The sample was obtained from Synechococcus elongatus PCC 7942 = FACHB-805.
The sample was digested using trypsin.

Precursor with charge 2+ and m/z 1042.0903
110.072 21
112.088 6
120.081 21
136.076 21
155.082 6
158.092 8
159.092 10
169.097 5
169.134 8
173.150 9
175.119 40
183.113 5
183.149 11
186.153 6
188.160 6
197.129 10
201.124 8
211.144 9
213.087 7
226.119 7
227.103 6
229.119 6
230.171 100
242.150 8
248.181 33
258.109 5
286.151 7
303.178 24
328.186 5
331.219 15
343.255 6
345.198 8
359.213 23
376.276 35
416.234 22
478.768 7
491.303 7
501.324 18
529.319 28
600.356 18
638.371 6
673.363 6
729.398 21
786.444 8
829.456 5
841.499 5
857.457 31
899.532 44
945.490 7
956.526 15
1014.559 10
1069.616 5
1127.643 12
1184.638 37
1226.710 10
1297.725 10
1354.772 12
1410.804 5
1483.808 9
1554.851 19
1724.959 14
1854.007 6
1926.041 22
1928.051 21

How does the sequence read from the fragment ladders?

The precursor m/z of 1042.0903 at charge 2+ translates to a neutral mass of 2082.166 Da.

y ions read from the C-terminal end; the starting point is water plus a proton (19.018):
y1 175.119: +156.101 = R
y2 303.178: +128.059 = Q
y 673.363: +370.185 = an unresolved gap
y 786.444: +113.081 = L/I
y 899.532: +113.088 = L/I
y 1014.559: +115.027 = D
y 1127.643: +113.084 = L/I
y 1226.710: +99.067 = V
y 1354.772: +128.062 = Q
y 1483.808: +129.036 = E
y 1554.851: +71.043 = A
y 1724.959: +170.108 = possibly A + V, or G + L/I (order not shown)
Delta mass, final y ion to intact peptide (MH+): 358.21 = E with the terminal +229.16

b series from the N-terminal end, starting value H+ (1.007):
b1 359.213: +358.206 = E with the terminal +229.16
b2 416.234: +57.021 = G
b3 529.319: +113.085 = L/I
b4 600.356: +71.037 = A
b5 729.398: +129.042 = E
b6 857.457: +128.059 = Q
b7 956.526: +99.069 = V
b8 1069.616: +113.090 = L/I
b9 1184.638: +115.022 = D
b10 1297.725: +113.087 = L/I
b11 1410.804: +113.079 = L/I

Sequence with mass gaps: [TMT6plex]-EGLAEQVLDLL{370.185}QR. Leu and Ile weigh the same, so both are written L.

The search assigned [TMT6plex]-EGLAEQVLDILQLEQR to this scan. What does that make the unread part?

- QLE: calculated 370.185, observed 370.185
Peptide mass: 2082.152 Da (calculated).

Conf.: confident, 99%
Fragment ions: 112.088 imm. R-NH3; 158.092 y1-NH3; 175.119 y1; 201.124 internal LD-CO; 229.119 internal LD; 230.171 tag ion; 242.150 internal LQ; 258.109 internal EQ; 286.151 y2-NH3; 303.178 y2; 328.186 internal VLD; 331.219 a1; 359.213 b1; 416.234 b2; 501.324 a3; 529.319 b3; 600.356 b4; 673.363 y5; 729.398 b5; 786.444 y6; 857.457 b6; 899.532 y7; 956.526 b7; 1014.559 y8; 1069.616 b8; 1127.643 y9; 1184.638 b9; 1226.710 y10; 1297.725 b10; 1354.772 y11; 1410.804 b11; 1483.808 y12; 1554.851 y13; 1724.959 y15